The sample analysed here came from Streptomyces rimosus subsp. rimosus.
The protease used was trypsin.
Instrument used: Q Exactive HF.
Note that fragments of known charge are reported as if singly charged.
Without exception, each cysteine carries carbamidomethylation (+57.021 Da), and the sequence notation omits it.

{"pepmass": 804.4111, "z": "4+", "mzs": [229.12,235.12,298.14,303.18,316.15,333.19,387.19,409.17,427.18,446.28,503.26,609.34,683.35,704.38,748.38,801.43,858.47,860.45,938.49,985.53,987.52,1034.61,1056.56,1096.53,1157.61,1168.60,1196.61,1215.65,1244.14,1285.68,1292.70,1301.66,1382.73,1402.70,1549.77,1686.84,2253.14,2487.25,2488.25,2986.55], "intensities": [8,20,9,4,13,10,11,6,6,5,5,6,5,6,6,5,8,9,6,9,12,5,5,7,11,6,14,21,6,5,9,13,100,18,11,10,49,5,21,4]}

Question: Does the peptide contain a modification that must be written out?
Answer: Modifications to report: none.

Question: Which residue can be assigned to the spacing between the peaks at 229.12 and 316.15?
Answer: The gap is 87.03, which matches serine (S), residue mass 87.03.

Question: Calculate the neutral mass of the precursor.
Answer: (m/z − 1.00728) × 4 = 3213.615 Da.

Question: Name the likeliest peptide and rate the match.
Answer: EVSEVALPHPELAGVHFTGSTATFQYLWK
Est. probability: 99%

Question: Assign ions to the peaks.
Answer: b2 = 229.12, internal-PH = 235.12, b3-H2O = 298.14, b3 = 316.15, y2 = 333.19, internal-SEVA = 387.19, b4-H2O = 427.18, y3 = 446.28, y4 = 609.34, y7 = 985.53, y8 = 1056.56, y9 = 1157.61, y22(2+) = 1244.14, b12 = 1301.66, y12 = 1402.70, y13 = 1549.77, y14 = 1686.84, y20 = 2253.14, y22 = 2487.25, y27 = 2986.55

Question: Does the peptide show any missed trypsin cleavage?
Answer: The peptide contains none.

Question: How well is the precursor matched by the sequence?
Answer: Computed m/z 804.4107, giving +0.6 ppm error.

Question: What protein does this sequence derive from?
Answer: L-glutamate gamma-semialdehyde dehydrogenase (rocA1, A0ABY3YXV7), residues 248 to 276.